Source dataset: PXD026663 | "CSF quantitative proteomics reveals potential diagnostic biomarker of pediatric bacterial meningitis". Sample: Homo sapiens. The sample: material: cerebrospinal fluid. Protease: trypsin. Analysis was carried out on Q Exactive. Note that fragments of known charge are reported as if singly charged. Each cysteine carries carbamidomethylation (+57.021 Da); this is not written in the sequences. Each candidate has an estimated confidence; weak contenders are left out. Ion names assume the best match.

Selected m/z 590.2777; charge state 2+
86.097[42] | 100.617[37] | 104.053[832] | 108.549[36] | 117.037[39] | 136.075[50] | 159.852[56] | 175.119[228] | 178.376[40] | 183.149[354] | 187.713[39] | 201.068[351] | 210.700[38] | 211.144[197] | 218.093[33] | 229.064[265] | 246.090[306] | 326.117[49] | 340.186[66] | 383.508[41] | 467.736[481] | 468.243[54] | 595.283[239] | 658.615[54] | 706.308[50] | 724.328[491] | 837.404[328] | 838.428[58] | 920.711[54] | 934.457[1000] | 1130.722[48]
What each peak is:
175.12,y1 +R
595.28,y4 +QYE
724.33,y5 +E
837.40,y6 +L
934.46,y7 +P
467.74,y7 2+
246.09,b2 +MN
706.31,y5-H2O
229.06,b2-NH3
326.12,b3-NH3
218.09,a2
183.15,PL-CO internal
211.14,PL internal
340.19,PLE internal
468.24,PLEQ internal
86.10,immonium L/I
104.05,immonium M
136.08,immonium Y
Suggested sequence: MNPLEQYER (prob. 99%)
Explained intensity: 85% | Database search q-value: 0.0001 | Protein's organism: Homo sapiens | Observed mass: 1178.541 Da